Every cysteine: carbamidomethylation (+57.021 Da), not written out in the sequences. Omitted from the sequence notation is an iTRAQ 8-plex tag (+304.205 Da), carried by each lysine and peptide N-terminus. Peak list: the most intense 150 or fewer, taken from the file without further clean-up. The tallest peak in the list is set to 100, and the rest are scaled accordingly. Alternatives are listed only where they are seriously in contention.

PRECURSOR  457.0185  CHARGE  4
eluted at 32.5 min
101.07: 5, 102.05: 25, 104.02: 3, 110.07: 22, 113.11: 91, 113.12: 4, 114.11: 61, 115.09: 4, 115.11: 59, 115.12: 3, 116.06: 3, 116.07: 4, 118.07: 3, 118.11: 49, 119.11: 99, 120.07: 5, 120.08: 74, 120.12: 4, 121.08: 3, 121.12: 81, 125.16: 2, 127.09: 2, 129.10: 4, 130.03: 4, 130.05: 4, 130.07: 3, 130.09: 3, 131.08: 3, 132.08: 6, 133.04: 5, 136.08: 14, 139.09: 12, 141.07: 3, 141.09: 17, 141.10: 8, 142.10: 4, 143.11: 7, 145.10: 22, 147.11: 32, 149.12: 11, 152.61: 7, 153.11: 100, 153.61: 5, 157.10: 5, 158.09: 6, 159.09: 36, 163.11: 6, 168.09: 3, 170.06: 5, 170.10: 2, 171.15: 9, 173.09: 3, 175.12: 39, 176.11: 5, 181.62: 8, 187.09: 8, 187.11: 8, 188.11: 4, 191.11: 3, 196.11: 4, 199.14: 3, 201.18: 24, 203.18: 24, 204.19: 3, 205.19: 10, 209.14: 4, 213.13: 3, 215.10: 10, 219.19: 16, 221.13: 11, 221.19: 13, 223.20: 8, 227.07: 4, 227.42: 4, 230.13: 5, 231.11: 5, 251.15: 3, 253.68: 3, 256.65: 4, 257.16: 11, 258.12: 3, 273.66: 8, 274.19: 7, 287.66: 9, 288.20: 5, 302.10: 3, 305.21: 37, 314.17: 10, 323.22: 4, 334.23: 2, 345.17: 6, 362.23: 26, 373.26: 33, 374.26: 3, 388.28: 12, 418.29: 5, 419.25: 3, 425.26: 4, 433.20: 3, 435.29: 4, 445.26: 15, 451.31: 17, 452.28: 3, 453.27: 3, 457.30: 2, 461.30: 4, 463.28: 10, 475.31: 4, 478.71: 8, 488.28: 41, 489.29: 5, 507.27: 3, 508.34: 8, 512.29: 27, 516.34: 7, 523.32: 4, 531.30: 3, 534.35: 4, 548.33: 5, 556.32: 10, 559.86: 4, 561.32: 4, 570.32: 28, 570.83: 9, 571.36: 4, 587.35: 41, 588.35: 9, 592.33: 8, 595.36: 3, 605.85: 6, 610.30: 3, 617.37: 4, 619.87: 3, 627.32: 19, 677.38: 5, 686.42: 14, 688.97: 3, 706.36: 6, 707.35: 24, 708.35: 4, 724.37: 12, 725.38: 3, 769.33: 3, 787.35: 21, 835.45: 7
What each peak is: 175.12 -> y(1) +R, 274.19 -> y(2) +V, 373.26 -> y(3) +V, 488.28 -> y(4) +D, 587.35 -> y(5) +V, 686.42 -> y(6) +V, 559.86 -> y(7) 2+ +K, 617.37 -> y(8) 2+ +D, 362.23 -> b(1) +G, 463.28 -> b(2) +T, 592.33 -> b(3) +E, 707.35 -> b(4) +D, 570.32 -> b(5) 2+ +K, 619.87 -> b(6) 2+ +V, 158.09 -> y(1)-NH3, 257.16 -> y(2)-NH3, 445.26 -> b(2)-H2O, 561.32 -> b(5)-H2O 2+, 334.23 -> a(1), 435.29 -> a(2), 314.17 -> VVD internal, 677.38 -> EDK internal, 102.05 -> E immonium, 113.11 -> reporter ion, 113.12 -> reporter ion, 114.11 -> reporter ion, 115.11 -> reporter ion, 115.12 -> reporter ion, 118.11 -> reporter ion, 119.11 -> reporter ion, 120.12 -> reporter ion, 121.12 -> reporter ion, 374.26 -> y(3) M+1, 489.29 -> y(4) M+1, 570.83 -> b(5) 2+ M+1, 588.35 -> y(5) M+1, 708.35 -> b(4) M+1
Putative peptide: GTEDKVVDVVR
ID confidence: 99%
Lower-ranked matches: none
PTMs: only the fixed ones | Calculated mass: 1824.0566 Da | Share of listed intensity explained: 47% | Bond coverage: 10 of 10 | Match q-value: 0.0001 | Precursor neutral mass: 1824.045 Da | Stretches of unproven order: none

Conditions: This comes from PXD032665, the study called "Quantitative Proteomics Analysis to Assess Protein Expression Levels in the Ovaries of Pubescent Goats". Taxon: Capra hircus. Sample details: strain: Anhui white goat; material: ovary; itraq mix: prepubertal and pubertal ovaries. Peptides were produced with trypsin as the protease. The peptides were measured on Q Exactive HF.